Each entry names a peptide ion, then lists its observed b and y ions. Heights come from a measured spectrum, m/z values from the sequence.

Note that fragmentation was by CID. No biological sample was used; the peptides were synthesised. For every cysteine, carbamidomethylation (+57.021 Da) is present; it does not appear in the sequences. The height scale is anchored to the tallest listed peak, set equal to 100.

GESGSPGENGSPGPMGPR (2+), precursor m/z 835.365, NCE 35
272.172=2 (y2)
329.193=5 (y3)
418.157=4 (b5)
549.753=2 (y11++)
557.286=3 (y5)
614.308=2 (y6)
626.791=100 (y13++)
670.307=3 (y14++)
698.817=6 (y15++)
701.274=8 (b8)
711.361=72 (y7)
742.333=25 (y16++)
798.393=13 (y8)
815.317=2 (b9)
855.414=12 (y9)
959.370=18 (b11)
969.457=18 (y10)
1098.500=2 (y11)
1155.521=7 (y12)
1252.574=35 (y13)
1339.606=1 (y14)
1341.538=8 (b15)
1398.559=2 (b16)

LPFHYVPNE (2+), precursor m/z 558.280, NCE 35
262.103=4 (y2)
359.156=61 (y3)
427.732=3 (b7++)
458.225=7 (y4)
484.753=14 (b8++)
495.271=4 (b4)
501.738=8 (y8++)
621.288=2 (y5)
658.335=8 (b5)
757.403=100 (b6)
758.347=41 (y6)
854.456=4 (b7)
905.415=1 (y7)
968.499=7 (b8)

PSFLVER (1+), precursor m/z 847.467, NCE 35
304.162=9 (y2)
332.160=58 (b3)
403.230=9 (y3)
445.245=100 (b4)
516.314=39 (y4)
544.313=59 (b5)
663.382=26 (y5)
673.356=36 (b6)
750.414=14 (y6)

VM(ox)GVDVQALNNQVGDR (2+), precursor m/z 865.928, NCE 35
290.146=2 (y2)
304.133=7 (b3)
347.167=34 (y3)
403.201=13 (b4)
446.236=31 (y4)
518.228=21 (b5)
557.784=5 (y10++)
574.294=16 (y5)
607.318=2 (y11++)
617.296=22 (b6)
688.337=43 (y6)
714.365=2 (y13++)
742.876=12 (y14++)
745.355=32 (b7)
802.380=94 (y7)
816.392=37 (b8)
915.464=64 (y8)
929.476=39 (b9)
986.501=100 (y9)
1043.519=19 (b10)
1114.560=89 (y10)
1157.562=10 (b11)
1213.628=33 (y11)
1285.620=17 (b12)
1328.655=56 (y12)
1384.689=34 (b13)
1427.724=3 (y13)
1441.710=5 (b14)
1484.745=29 (y14)
1556.737=8 (b15)

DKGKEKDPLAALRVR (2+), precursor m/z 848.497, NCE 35
429.246=2 (b4)
448.295=3 (y8++)
541.796=1 (b10++)
558.288=4 (b5)
569.856=2 (y10++)
685.447=1 (y6)
686.383=17 (b6)
698.425=2 (y12++)
726.936=8 (y13++)
761.441=3 (b14++)
790.983=76 (y14++)
801.410=41 (b7)
895.584=100 (y8)
1010.611=3 (y9)
1011.547=1 (b9)
1138.705=3 (y10)
1521.875=1 (b14)